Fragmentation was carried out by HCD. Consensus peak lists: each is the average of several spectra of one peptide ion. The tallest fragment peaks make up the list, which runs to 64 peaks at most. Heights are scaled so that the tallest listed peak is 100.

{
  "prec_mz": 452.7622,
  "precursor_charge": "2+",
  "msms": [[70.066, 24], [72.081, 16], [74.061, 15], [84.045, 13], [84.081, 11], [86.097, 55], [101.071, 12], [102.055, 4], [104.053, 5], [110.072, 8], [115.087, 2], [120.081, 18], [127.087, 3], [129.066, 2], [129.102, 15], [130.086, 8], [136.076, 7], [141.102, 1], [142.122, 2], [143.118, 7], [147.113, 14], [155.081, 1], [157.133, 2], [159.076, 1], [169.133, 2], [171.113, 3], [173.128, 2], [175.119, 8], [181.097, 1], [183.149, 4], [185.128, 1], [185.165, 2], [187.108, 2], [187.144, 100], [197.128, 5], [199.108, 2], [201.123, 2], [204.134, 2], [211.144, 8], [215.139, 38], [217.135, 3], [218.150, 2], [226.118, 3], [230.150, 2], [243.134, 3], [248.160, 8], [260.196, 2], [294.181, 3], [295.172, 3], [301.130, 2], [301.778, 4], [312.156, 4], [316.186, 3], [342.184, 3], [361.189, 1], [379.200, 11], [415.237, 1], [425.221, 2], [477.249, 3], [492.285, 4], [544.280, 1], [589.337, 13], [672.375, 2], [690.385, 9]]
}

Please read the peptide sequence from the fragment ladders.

The precursor at m/z 452.7622 with charge 2+ has a neutral mass of 903.510 Da.

y series, C-terminal residue first, counted from water plus a proton (19.018):
y1 147.113: +128.095 = K
y2 248.160: +101.047 = T
y3 379.200: +131.040 = M
y4 492.285: +113.085 = L/I
y5 589.337: +97.052 = P
y6 690.385: +101.048 = T
From the last y ion to the intact peptide (MH+): 214.13 = tentatively L/I + T, order unknown

Take a proton (1.007) as the start and read the b series from the N-terminus:
b2 215.139: +214.132 = tentatively L/I + T, order unknown
b3 316.186: +101.047 = T

Partial sequence: [214.132]TPLMTK. Each L may be isoleucine.

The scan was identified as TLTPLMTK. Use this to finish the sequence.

214.132: TL, 214.132 by calculation
Whole peptide: calculated 903.510 Da, measured 903.510.

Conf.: confident
Assigned peaks: 187.144 -> a2; 86.097 -> L/I immonium; 215.139 -> b2; 70.066 -> P immonium; 129.102 -> y1-H2O; 74.061 -> a1; 147.113 -> y1; 589.337 -> y5; 84.081 -> K-NH3 immonium; 379.200 -> y3; 690.385 -> y6; 248.160 -> y2; 130.086 -> y1-NH3; 211.144 -> int. PL; 197.128 -> b2-H2O; 104.053 -> M immonium; 492.285 -> y4; 183.149 -> int. PL-CO; 171.113 -> int. TP-CO; 316.186 -> b3; 342.184 -> int. PLM; 295.172 -> y5^2+; 199.108 -> int. TP; 230.150 -> y2-H2O; 672.375 -> y6-H2O; 361.189 -> y3-H2O; 181.097 -> int. TP-H2O